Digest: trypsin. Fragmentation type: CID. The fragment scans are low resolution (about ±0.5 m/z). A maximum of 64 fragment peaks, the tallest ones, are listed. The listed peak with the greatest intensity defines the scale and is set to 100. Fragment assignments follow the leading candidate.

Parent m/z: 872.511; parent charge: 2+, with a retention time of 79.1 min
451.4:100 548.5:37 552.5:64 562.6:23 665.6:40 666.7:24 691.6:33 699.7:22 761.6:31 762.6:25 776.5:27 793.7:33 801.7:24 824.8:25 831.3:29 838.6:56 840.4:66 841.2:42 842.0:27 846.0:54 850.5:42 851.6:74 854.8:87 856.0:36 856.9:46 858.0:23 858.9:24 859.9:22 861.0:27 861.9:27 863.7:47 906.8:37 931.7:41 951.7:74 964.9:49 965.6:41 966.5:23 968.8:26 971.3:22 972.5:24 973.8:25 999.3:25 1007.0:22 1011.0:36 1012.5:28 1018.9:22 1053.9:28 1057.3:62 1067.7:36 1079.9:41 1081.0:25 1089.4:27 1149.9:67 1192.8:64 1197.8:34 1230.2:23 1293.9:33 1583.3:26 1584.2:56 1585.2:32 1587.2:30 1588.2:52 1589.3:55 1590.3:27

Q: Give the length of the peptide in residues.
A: 9 residues in total.

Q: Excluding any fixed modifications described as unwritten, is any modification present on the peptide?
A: Yes. Reportable: a TMTpro tag on the N-terminus and a TMTpro tag on K9.

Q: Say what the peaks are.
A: 451.4 y1+, 552.5 y2+, 562.6 b2+, 665.6 y3+, 691.6 b3+, 776.5 y4-NH3+, 793.7 y4+, 838.6 b4+, 863.7 prec-H2O++, 906.8 y5+, 951.7 b5+, 1053.9 y6+, 1192.8 b7+, 1293.9 b8+

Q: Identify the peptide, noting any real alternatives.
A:
- (+304.21)-EQEFLQLTK(+304.21) (confidence 0.99)